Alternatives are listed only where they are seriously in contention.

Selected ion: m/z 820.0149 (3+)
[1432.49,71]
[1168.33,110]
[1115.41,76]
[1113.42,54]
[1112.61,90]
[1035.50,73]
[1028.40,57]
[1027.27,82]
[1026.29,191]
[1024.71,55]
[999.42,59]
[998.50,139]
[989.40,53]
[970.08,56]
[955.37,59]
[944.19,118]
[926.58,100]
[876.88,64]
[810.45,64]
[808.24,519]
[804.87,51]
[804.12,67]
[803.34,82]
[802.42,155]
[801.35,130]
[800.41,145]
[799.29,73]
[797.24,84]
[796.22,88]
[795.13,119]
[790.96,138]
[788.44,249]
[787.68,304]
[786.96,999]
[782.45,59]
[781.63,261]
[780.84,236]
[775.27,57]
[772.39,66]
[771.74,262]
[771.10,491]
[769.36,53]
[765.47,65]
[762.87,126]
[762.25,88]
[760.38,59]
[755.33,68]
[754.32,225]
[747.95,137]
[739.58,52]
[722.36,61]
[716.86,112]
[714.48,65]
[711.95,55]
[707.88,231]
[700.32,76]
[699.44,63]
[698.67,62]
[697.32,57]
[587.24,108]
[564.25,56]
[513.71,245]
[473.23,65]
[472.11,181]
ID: SFDLGSPKPGDETTPQGDS[Phospho]ADEK 0.90
Chemical formula: C99H153N26O45P; Calculated monoisotopic mass: 2457.0221 Da; Precursor error: +0.3 ppm; Share of listed intensity explained: 28%; Cleavages seen: 6 of 22; Protein match: Kalirin (Kalrn, A2CG49); Taxon: Mus musculus
Matched peaks: 513.71 y(9)^2+; 564.25 y(10)^2+; 707.88 b(14)-18^2+; 716.86 b(14)^2+; 786.96 prec-98^3+; 926.58 y(17)^2+; 970.08 y(18)^2+; 998.50 y(19)^2+; 1026.29 y(9); 1027.27 y(9) M+1; 1112.61 y(21)^2+; 1432.49 b(14)

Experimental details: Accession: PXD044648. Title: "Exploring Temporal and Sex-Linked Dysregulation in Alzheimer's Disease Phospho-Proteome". Sample: Mus musculus. Experimental condition: material: hippocampus; time: 9 months of age; extract: TiO2-enriched phosphopeptides. Protease for the digest: trypsin. Mass spectrometer LTQ Orbitrap Elite, fragmentation CID. MS2 resolution: low (0.5 m/z tolerance).